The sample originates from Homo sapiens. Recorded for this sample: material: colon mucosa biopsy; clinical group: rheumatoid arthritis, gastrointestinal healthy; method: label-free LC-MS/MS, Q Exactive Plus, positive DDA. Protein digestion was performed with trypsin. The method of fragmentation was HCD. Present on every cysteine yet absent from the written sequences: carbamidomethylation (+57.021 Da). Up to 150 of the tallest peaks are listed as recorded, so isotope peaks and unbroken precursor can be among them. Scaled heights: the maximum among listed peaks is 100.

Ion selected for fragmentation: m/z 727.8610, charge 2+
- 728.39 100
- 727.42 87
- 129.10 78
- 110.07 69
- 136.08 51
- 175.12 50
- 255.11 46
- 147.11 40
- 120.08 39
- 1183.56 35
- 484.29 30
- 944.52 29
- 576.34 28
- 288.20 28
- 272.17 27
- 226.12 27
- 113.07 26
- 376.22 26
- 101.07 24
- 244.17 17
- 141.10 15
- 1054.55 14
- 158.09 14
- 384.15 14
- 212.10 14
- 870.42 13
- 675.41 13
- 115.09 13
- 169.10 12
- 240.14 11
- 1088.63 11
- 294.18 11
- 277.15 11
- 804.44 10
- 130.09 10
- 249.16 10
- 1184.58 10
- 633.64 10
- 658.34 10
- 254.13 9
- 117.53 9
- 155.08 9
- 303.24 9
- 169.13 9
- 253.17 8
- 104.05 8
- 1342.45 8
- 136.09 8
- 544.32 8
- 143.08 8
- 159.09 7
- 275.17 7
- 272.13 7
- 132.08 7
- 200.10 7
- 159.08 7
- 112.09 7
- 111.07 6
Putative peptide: N(+0.98)RESYEVSLTQK (0.95)
Modified residues: deamidation on N1; Calculated monoisotopic mass: 1453.7049 Da; Precursor error: +1.8 ppm; Matched intensity: 31%; Source protein: OCIA domain-containing protein 1 (OCIAD1, Q9NX40); Location: 206-217; Stretches of unproven order: N1-R2, S4-Y5, S8-L9
Marked peaks: 147.11 y1 | 275.17 y2 | 376.22 y3 | 576.34 y5 | 675.41 y6 | 804.44 y7 | 1054.55 y9 | 272.13 b2 | 129.10 y1-H2O | 130.09 y1-NH3 | 254.13 b2-H2O | 255.11 b2-NH3 | 384.15 b3-NH3 | 101.07 immonium Q | 112.09 immonium R-NH3 | 136.08 immonium Y